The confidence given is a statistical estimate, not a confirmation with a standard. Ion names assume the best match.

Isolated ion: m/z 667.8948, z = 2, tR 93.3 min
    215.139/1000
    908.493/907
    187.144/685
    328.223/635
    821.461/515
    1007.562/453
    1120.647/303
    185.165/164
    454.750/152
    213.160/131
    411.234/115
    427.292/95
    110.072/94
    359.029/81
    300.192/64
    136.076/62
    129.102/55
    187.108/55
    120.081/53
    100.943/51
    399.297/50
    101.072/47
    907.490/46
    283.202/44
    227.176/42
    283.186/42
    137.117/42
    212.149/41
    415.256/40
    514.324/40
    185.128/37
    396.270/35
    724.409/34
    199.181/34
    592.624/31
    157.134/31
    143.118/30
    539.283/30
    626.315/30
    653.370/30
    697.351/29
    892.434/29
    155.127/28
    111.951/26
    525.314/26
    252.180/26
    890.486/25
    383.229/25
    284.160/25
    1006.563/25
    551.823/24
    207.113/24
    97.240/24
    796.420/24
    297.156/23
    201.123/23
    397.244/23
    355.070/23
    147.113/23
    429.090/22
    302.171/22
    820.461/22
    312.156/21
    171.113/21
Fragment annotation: {"Q immonium": 101.072, "y(1)-H2O": 137.117, "y(1)": 155.127, "LA-CO internal": 157.134, "LA internal": 185.128, "LV-CO internal": 185.165, "VS internal": 187.108, "a(2)": 187.144, "LL-CO internal": 199.181, "y(2)": 212.149, "LV internal": 213.160, "b(2)": 215.139, "LL internal": 227.176, "y(3)": 283.186, "VSP internal": 284.160, "PAQ internal": 297.156, "LVS internal": 300.192, "b(3)": 328.223, "y(4)": 396.270, "LVSP internal": 397.244, "a(4)": 399.297, "y(8)(2+)": 411.234, "b(4)": 427.292, "y(9)(2+)": 454.750, "b(5)": 514.324, "y(5)": 525.314, "PAQEL internal": 539.283, "y(11)-H2O(2+)": 551.823, "y(6)": 653.370, "y(7)": 724.409, "y(8)": 821.461, "y(9)-H2O": 890.486, "y(9)": 908.493, "y(10)": 1007.562, "y(11)": 1120.647}
Candidates:
1. TLLVSPAQELAGK(+8) [0.99]
Mods: a heavy SILAC label on K13
Error: +4.0 ppm
Cleavages seen: 11 of 12
Protein: Adipocyte plasma membrane-associated protein Hemomucin (Hmu, Q9VB46)
Position in protein: 151-163
Taxon: Drosophila melanogaster
Observed mass: 1333.775 Da
Order taken from the database: T1-L2

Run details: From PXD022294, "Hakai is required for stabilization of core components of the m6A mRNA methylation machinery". Organism of origin: Drosophila melanogaster. Recorded for this sample: strain: S2R+; material: cells; silac mix: Hakai knockdown (heavy) vs lacZ control knockdown (light), forward. Peptides were generated by digestion with trypsin. Instrument: Q Exactive Plus; fragmentation: HCD.